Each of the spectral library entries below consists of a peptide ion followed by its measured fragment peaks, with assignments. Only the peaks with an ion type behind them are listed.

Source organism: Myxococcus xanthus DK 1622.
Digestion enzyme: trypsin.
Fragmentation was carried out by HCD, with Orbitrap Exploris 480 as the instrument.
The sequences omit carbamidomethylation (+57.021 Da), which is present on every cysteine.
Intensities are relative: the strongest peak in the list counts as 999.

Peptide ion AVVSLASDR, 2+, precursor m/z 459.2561
270.182 78 b3
281.154 31 y5++
290.146 24 y2
339.203 68 b4-H2O
357.216 44 b4
360.152 24 y3-NH3
365.199 31 y7-H2O++
374.204 34 y7++
377.176 102 y3
448.215 390 y4
450.250 89 prec-H2O++
561.298 306 y5
648.331 999 y6
729.389 36 y7-H2O
747.399 851 y7
Assignment confidence: 99%

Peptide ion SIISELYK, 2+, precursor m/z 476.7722
310.175 199 y2
312.156 65 int. ISE-H2O
330.167 157 int. ISE
423.262 88 y3
443.251 77 int. IISE
493.228 46 int. SELY
552.305 56 y4
639.333 356 y5
734.404 27 y6-H2O
752.419 999 y6
Assignment confidence: 99%

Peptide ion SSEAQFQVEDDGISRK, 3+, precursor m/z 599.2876
276.135 330 int. QF
280.680 99 y5++
286.103 623 b3-H2O
288.119 98 int. SEA
304.114 267 b3
311.135 297 int. EAQ-H2O
329.145 157 int. EAQ
338.192 118 y6++
347.172 83 int. AQF
375.151 174 b4
390.247 188 y3
404.195 87 int. QFQ
451.227 74 y8-H2O++
460.228 167 y8++
475.232 82 int. AQFQ
509.763 231 y9++
560.353 469 y5
564.785 145 y10-H2O++
565.281 287 y10-NH3++
573.792 243 y10++
593.617 90 prec-NH3+++
647.326 859 y11++
675.378 344 y6
702.347 227 y12-H2O++
702.844 571 y12-NH3++
711.355 379 y12++
746.874 999 y13++
790.405 447 y7
802.389 208 y14-H2O++
811.396 708 y14++
854.914 141 y15++
901.437 108 y8-H2O
919.449 671 y8
1000.512 60 y9-H2O
1018.517 604 y9
1146.573 232 y10
1293.647 208 y11
Assignment confidence: 99%

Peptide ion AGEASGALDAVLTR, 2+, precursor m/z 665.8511
258.108 554 b3
276.167 91 y2
329.147 184 b4
389.251 130 y3
488.320 94 y4
559.357 231 y5
656.846 106 prec-H2O++
657.345 132 prec-NH3++
674.385 416 y6
787.469 504 y7
858.505 249 y8
915.527 784 y9
1002.560 999 y10
1073.593 326 y11
Assignment confidence: 99%